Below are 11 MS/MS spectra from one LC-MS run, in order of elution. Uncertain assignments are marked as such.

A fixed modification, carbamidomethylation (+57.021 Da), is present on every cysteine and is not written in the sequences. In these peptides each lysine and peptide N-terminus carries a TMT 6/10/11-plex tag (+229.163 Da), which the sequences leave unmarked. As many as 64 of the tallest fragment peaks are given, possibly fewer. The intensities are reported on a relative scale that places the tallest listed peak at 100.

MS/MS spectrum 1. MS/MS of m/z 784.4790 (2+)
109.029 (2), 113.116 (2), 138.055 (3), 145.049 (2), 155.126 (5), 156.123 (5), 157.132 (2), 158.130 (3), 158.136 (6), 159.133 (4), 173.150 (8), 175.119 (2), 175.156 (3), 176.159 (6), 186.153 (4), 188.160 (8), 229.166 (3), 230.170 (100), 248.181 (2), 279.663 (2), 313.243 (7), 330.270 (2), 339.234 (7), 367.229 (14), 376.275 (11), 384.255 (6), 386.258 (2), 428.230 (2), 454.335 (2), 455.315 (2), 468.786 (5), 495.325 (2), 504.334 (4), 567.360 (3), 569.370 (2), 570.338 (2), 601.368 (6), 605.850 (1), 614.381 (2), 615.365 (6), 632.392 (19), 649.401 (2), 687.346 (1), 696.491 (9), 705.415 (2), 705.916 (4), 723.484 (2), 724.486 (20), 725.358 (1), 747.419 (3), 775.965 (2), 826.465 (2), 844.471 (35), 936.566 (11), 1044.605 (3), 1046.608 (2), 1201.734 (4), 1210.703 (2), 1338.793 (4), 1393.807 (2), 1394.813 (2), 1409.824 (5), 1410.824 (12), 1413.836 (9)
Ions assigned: y1 +K (376.28) | y2 +Q (504.33) | y3 +Q (632.39) | y4 +D (747.42) | y5 +P (844.47) | y6 +K (1201.73) | y6(2+) (601.37) | b1 +H (367.23) | b2 +K (724.49) | b4 +PD (936.57) | b4(2+) (468.79) | y3-H2O (614.38) | y3-NH3 (615.37) | y5-H2O (826.47) | b5-H2O (1046.61) | a1 (339.23) | a2 (696.49) | precursor-NH3(2+) (775.97) | whole tag (230.17)
Leading candidate: HKPDQQK
Chance of being right: 99%
Mods: only the fixed ones; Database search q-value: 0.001; Protein match: Transketolase (TKT, P29401)

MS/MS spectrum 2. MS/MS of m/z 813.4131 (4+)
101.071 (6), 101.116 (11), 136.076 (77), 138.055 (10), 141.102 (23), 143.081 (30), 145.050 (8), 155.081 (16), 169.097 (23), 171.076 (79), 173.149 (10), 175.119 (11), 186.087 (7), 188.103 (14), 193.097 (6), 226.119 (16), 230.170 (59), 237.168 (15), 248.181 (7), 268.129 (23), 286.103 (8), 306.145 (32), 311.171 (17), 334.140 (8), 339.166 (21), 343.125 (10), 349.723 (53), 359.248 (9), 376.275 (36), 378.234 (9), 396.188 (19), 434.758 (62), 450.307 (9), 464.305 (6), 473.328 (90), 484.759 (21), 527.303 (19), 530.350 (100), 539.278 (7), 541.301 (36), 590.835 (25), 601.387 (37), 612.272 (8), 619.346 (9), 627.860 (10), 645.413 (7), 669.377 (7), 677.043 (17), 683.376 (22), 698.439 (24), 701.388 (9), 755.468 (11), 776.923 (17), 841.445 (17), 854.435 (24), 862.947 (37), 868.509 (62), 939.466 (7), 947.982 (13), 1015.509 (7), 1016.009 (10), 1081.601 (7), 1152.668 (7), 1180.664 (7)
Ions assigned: no assignments
Leading candidate: no peptide assigned

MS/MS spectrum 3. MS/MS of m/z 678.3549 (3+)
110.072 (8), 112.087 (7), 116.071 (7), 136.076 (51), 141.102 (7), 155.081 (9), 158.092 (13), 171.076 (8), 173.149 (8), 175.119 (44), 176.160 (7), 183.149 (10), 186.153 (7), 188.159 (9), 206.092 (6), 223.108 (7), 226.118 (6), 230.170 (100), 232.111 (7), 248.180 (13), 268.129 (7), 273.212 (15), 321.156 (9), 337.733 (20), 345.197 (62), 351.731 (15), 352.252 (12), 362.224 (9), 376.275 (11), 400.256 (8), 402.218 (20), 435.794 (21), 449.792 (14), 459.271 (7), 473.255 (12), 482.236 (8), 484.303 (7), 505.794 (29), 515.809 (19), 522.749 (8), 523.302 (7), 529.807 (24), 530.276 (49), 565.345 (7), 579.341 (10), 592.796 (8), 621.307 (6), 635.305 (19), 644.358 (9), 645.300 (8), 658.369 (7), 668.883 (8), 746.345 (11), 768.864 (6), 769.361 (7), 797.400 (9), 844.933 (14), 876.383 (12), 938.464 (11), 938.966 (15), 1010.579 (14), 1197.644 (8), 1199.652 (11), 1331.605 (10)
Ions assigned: no assignments
Leading candidate: unidentified

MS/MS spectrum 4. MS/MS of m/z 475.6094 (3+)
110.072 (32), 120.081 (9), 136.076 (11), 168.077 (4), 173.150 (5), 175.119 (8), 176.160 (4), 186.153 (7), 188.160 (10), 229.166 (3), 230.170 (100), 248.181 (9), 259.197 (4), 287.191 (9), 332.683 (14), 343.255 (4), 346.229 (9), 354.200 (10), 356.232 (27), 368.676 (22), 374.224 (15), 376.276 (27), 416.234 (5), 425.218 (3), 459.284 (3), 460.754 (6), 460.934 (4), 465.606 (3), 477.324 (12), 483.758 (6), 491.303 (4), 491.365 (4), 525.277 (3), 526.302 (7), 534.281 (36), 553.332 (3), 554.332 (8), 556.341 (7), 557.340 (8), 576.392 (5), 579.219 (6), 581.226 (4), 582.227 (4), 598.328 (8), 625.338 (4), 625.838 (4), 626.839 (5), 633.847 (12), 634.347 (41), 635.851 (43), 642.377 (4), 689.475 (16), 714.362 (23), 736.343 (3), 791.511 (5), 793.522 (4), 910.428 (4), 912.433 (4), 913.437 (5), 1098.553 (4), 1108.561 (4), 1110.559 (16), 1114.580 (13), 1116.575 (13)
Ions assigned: y1 +K (376.28) | y2 +T (477.32) | y3 +V (576.39) | y4 +L (689.48) | y7(2+) +PQD[Cation:Na] (526.30) | b1 +G (287.19) | b2 +S (374.22) | b5 +PQD[Cation:Na] (736.34) | a1 (259.20) | a2 (346.23) | whole tag (230.17)
Leading candidate: GSPQDLVTK with a sodium ion in place of a proton (+21.982 Da); the site is not settled
Chance of being right: 40%

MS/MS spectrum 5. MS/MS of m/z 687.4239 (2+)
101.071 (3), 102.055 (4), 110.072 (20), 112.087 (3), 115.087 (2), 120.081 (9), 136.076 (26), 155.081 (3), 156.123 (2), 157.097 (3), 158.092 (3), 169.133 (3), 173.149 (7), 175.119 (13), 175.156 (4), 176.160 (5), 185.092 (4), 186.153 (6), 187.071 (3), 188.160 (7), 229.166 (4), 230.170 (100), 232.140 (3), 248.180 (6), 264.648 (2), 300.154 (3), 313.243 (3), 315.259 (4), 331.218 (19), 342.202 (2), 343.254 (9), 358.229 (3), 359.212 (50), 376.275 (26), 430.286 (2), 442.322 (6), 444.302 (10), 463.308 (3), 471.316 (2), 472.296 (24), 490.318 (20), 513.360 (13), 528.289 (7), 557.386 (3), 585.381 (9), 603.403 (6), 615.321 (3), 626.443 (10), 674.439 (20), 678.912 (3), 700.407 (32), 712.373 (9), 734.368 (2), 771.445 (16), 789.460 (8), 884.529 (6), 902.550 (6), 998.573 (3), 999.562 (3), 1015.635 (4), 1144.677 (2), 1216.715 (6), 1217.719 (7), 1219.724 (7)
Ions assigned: y1 +K (376.28) | y2 +N (490.32) | y3 +I (603.40) | y4 +A (674.44) | y5 +D (789.46) | y6 +I (902.55) | y7 +I (1015.64) | b1 +Q[Deamidated] (359.21) | b2 +I (472.30) | b3 +I (585.38) | b4 +D (700.41) | b5 +A (771.45) | b6 +I (884.53) | b7 +N (998.57) | a1 (331.22) | a2 (444.30) | a3 (557.39) | precursor-NH3(2+) (678.91) | DA internal (187.07) | IDA internal (300.15) | IID internal (342.20) | whole tag (230.17)
Leading candidate: Q[Deamidated]IIDAINK
Chance of being right: 99%
Mods: deamidation on Q1; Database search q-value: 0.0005; Protein match: Collagen alpha-3(VI) chain (COL6A3, P12111)

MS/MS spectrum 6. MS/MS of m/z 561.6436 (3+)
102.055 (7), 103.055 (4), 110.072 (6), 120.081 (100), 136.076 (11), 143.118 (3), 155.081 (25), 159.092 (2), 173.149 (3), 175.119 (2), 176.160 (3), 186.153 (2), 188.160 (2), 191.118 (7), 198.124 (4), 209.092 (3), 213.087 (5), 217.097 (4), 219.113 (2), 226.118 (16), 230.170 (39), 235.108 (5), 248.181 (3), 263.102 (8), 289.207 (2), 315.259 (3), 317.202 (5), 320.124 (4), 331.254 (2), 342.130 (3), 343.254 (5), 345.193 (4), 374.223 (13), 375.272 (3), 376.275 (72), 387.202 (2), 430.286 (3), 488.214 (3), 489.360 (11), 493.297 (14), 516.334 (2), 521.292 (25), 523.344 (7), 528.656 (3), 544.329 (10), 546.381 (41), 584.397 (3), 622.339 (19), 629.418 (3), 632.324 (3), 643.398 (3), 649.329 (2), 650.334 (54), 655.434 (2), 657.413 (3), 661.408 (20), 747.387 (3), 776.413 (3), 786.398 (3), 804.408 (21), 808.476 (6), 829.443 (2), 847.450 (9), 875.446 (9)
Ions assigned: y1 +K (376.28) | y2 +L (489.36) | y3 +G (546.38) | y4 +D (661.41) | y5 +F (808.48) | b1 +S (317.20) | b2 +G (374.22) | b3 +F (521.29) | b4 +E (650.33) | b5 +P (747.39) | b6 +G (804.41) | b7 +A (875.45) | y4-H2O (643.40) | b4-H2O (632.32) | b6-H2O (786.40) | a1 (289.21) | a3 (493.30) | a4 (622.34) | a6 (776.41) | a7 (847.45) | PG internal (155.08) | AF-CO internal (191.12) | AF internal (219.11) | PGA internal (226.12) | FD-CO internal (235.11) | FD internal (263.10) | FDG internal (320.12) | PGAFD internal (488.21) | imm. E (102.06) | imm. F (120.08) | whole tag (230.17)
Leading candidate: SGFEPGAFDGLK
Chance of being right: 99%
Mods: only the fixed ones; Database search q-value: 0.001; Protein match: Biglycan (BGN, P21810)

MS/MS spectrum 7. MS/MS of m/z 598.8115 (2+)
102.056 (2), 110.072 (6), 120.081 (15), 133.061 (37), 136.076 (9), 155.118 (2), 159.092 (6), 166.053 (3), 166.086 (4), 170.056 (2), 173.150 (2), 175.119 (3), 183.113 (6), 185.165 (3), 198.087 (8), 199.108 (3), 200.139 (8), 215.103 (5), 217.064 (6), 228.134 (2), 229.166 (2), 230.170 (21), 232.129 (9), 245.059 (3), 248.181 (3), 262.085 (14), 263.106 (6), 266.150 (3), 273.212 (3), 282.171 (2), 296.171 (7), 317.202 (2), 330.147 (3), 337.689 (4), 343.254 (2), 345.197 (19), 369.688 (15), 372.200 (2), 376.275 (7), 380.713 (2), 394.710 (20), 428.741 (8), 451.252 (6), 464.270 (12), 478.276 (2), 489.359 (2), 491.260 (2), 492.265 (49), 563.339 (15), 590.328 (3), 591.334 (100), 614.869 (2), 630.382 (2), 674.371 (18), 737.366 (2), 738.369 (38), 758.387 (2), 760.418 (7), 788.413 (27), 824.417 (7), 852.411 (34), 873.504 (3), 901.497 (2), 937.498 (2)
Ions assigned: y1 +N (133.06) | y2 +V (232.13) | b1 +D (345.20) | b2 +F (492.27) | b3 +V (591.33) | b4 +M[Oxidation] (738.37) | b5 +N (852.41) | y2-NH3 (215.10) | b4-CH4SO (674.37) | b5-CH4SO (788.41) | b6-CH4SO (901.50) | a1 (317.20) | a2 (464.27) | a3 (563.34) | a5 (824.42) | NL-CO internal (200.14) | NL internal (228.13) | M[Oxidation]N internal (262.09) | imm. F (120.08) | whole tag (230.17)
Leading candidate: DFVM[Oxidation]NLVN
Chance of being right: 99%
Mods: oxidation on M4; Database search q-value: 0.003; Protein match: Collagen alpha-3(VI) chain (COL6A3, P12111)

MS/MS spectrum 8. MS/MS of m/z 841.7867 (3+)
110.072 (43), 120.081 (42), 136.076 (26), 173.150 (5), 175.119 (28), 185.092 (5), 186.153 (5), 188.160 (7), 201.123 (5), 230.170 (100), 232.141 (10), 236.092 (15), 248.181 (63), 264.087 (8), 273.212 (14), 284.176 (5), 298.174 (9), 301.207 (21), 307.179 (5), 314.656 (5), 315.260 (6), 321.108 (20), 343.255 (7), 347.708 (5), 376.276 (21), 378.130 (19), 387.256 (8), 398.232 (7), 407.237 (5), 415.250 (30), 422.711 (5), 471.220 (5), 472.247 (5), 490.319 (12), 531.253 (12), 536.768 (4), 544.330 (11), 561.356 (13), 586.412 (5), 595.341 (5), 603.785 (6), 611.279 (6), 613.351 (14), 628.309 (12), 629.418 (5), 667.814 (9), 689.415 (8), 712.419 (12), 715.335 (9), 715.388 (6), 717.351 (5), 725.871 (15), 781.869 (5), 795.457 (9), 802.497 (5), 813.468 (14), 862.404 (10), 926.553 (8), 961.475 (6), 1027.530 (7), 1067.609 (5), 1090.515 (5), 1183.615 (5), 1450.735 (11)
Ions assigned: y1 +K (376.28) | y2 +N (490.32) | y3 +A (561.36) | y4 +Q (689.42) | y5 +L (802.50) | y11 (1450.74) | y11(2+) (725.87) | b1 +A (301.21) | b2 +N (415.25) | b4 +PT (613.35) | b5 +V (712.42) | b6 +T (813.47) | b7 +L (926.55) | y3-NH3 (544.33) | y11-NH3(2+) (717.35) | b4-H2O (595.34) | b6-H2O (795.46) | a1 (273.21) | a2 (387.26) | PTV internal (298.17) | imm. F (120.08) | whole tag (230.17)
Leading candidate: ANPTVTLFPPSSEELQANK with a sodium ion in place of a proton (+21.982 Da) (unlocalised)
Chance of being right: 90%

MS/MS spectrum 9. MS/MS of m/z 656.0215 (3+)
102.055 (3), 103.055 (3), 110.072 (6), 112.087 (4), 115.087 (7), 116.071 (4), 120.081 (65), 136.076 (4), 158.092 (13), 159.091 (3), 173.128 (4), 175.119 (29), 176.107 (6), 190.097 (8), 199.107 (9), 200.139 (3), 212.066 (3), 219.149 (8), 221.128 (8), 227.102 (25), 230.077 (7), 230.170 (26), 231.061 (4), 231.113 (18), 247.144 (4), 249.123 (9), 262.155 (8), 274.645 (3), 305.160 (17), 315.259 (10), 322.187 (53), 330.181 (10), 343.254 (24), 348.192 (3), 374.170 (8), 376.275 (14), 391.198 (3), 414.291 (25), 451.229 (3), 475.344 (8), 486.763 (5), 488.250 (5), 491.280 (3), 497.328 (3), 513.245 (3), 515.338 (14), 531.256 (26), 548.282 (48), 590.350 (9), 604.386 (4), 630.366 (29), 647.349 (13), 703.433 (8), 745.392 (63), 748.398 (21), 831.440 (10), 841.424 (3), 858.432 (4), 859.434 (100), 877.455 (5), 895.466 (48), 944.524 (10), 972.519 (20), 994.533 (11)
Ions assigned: y1 +R (175.12) | y2 +F (322.19) | y3 +E (451.23) | y4 +P (548.28) | y4(2+) (274.65) | y5 +V (647.35) | y6 +T (748.40) | y7 +F (895.47) | y8 +V (994.53) | b1 +I (343.25) | b2 +A (414.29) | b3 +T (515.34) | b4 +D (630.37) | b5 +D (745.39) | b6 +N (859.43) | b7 +L (972.52) | y1-NH3 (158.09) | y2-NH3 (305.16) | y4-NH3 (531.26) | y7-H2O (877.46) | b3-H2O (497.33) | b6-H2O (841.42) | a1 (315.26) | a6 (831.44) | a7 (944.52) | PE-CO internal (199.11) | VF-CO internal (219.15) | FT-CO internal (221.13) | PE internal (227.10) | DN internal (230.08) | DD internal (231.06) | FT-H2O internal (231.11) | VF internal (247.14) | FT internal (249.12) | VFT-H2O internal (330.18) | VFT internal (348.19) | PEF internal (374.17) | imm. E (102.06) | imm. R-NH3 (112.09) | imm. F (120.08) | whole tag (230.17)
Leading candidate: IATDDNLVFTVPEFR
Chance of being right: 99%
Mods: only the fixed ones; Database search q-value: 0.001; Protein match: Collagen alpha-3(VI) chain (COL6A3, P12111)

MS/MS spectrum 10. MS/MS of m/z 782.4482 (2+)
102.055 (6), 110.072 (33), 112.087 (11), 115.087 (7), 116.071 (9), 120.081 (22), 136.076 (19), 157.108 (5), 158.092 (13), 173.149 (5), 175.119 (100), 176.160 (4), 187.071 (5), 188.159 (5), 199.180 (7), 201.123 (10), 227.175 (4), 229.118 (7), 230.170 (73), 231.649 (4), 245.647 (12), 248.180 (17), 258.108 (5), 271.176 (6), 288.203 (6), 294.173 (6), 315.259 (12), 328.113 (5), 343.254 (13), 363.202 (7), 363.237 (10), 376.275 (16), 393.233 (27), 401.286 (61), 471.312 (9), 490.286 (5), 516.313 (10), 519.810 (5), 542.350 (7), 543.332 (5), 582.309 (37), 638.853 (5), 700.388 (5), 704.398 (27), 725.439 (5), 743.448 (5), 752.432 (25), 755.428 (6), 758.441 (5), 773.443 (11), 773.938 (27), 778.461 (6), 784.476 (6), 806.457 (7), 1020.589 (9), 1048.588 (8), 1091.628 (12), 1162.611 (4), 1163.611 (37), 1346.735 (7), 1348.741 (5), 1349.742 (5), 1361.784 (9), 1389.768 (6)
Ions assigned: y1 +R (175.12) | y2 +L (288.20) | y3 +L (401.29) | y4 +D (516.31) | y6 +LE (758.44) | b1 +I (343.25) | b2 +Q (471.31) | b3 +A (542.35) | b5 +IE[Cation:Na] (806.46) | b7 +LE (1048.59) | b8 +D (1163.61) | b10 +LL (1389.77) | y1-H2O (157.11) | y1-NH3 (158.09) | y2-NH3 (271.18) | a1 (315.26) | a5 (778.46) | a7 (1020.59) | a10 (1361.78) | precursor-H2O(2+) (773.44) | precursor-NH3(2+) (773.94) | imm. E (102.06) | imm. R-NH3 (112.09) | whole tag (230.17)
Leading candidate: IQAIELEDLLR + a sodium ion in place of a proton (+21.982 Da) (site open)
Chance of being right: 90%
Protein match: Biglycan (BGN, P21810)

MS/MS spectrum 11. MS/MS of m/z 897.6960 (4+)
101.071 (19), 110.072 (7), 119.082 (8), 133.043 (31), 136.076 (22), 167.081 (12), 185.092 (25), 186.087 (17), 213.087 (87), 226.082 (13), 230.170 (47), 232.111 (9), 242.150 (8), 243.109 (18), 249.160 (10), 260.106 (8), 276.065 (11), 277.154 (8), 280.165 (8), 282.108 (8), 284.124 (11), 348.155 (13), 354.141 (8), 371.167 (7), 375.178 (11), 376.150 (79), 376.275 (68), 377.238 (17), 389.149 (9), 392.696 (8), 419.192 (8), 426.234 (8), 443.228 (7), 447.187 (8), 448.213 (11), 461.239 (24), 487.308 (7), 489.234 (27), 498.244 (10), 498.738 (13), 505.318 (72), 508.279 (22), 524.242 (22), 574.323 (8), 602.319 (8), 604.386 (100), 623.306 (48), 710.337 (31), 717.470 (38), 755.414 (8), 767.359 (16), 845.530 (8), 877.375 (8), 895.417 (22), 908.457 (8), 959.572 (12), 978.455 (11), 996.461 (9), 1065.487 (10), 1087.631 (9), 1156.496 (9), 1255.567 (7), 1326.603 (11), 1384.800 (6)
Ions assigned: y1 +K (376.28) | y2 +E (505.32) | y3 +V (604.39) | y4 +I (717.47) | y5 +Q (845.53) | y6 +N (959.57) | y7 +Q (1087.63) | y10 +PSI (1384.80) | b1 +F (377.24) | b2 +M (508.28) | b3 +N[Deamidated] (623.31) | b4 +S (710.34) | b5 +G (767.36) | b6 +Q (895.42) | b7 +T (996.46) | b8 +C (1156.50) | b9 +V (1255.57) | b10 +A (1326.60) | y2-H2O (487.31) | b7-H2O (978.46) | PS-H2O internal (167.08) | PS internal (185.09) | GQ internal (186.09) | PD internal (213.09) | CV-CO internal (232.11) | IQ internal (242.15) | QN internal (243.11) | YI-CO internal (249.16) | CV internal (260.11) | CD internal (276.07) | YI internal (277.15) | APD internal (284.12) | QNQ internal (371.17) | PDY internal (376.15) | LCD internal (389.15) | PSIQ internal (426.23) | SIQN internal (443.23) | APDY internal (447.19) | PDYI internal (489.23) | PDYIL internal (602.32) | imm. Q (101.07) | imm. C(cam) (133.04) | imm. Y (136.08) | whole tag (230.17)
Leading candidate: FMN[Deamidated]SGQTCVAPDYILCDPSIQNQIVEK with an M+1 precursor
Chance of being right: 90%
Mods: deamidation on N3; Protein match: Aldehyde dehydrogenase, dimeric NADP-preferring (ALDH3A1, P30838)

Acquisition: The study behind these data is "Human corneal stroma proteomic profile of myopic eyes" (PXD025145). The sample analysed here came from Homo sapiens. Experimental condition: run type: fraction series; material: corneal stroma tissue (surgical lenticule); clinical group: myopia; tmt channels: low myopia (3 pools) and high myopia (3 pools); fraction: fraction 8. Proteolysis was carried out with trypsin. Instrument: Q Exactive, HCD.